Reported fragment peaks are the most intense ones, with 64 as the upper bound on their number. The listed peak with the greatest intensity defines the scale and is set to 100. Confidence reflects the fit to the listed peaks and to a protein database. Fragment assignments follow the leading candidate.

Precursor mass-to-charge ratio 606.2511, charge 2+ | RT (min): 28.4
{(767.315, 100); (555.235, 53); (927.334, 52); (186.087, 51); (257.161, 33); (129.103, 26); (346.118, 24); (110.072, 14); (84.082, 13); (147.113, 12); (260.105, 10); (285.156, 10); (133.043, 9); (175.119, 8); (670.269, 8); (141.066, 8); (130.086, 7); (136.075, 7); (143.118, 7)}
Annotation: 175.119 [y1], 555.235 [y4], 767.315 [y6], 186.087 [b3], 285.156 [b4], 257.161 [a4], 260.105 [int(VC(+57.02))], 133.043 [immonium C(cam)], 136.075 [immonium Y]
Proposed peptide: GGAVC(+57.02)PDGYC(+57.02)R, almost certain, 99%
Chemical formula: C48H74N16O17S2
Calculated mass: 1210.4859 Da
Mass error: +1.4 ppm
Share of listed intensity explained: 62%
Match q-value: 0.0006
Measured neutral mass: 1210.488 Da

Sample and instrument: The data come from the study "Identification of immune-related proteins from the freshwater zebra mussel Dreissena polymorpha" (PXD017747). In terms of species, the sample is from Dreissena polymorpha. The protein sample was treated with trypsin for digestion. MS used: Q Exactive HF.